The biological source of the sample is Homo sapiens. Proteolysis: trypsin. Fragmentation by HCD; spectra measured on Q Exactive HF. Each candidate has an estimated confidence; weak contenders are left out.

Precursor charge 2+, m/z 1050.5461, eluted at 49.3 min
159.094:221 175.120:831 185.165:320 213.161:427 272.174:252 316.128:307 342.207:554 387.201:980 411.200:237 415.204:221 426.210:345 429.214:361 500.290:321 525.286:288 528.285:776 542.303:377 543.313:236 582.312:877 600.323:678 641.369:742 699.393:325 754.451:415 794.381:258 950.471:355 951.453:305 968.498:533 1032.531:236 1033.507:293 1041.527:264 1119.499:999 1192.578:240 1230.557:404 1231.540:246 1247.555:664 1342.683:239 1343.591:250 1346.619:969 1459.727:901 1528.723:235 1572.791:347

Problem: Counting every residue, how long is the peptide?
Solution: The peptide is 18 residues long.

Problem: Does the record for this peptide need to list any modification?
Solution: Yes (trioxidation on C9).

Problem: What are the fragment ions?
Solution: imm. W at 159.094; y1 at 175.120; a2 at 185.165; b2 at 213.161; b3 at 342.207; y3 at 387.201; internal GRPD at 426.210; internal EWI at 429.214; a4 at 500.290; b4 at 528.285; internal EWII at 542.303; y5-H2O at 582.312; y5 at 600.323; b5 at 641.369; y6 at 699.393; b6 at 754.451; y9 at 968.498; parent-H2O^2 at 1041.527; y10 at 1119.499; y11 at 1247.555; y12 at 1346.619; y14 at 1572.791

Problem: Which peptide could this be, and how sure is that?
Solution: LVEWIIVQC(triox)GPDVGRPDR
Chance of being right: 90%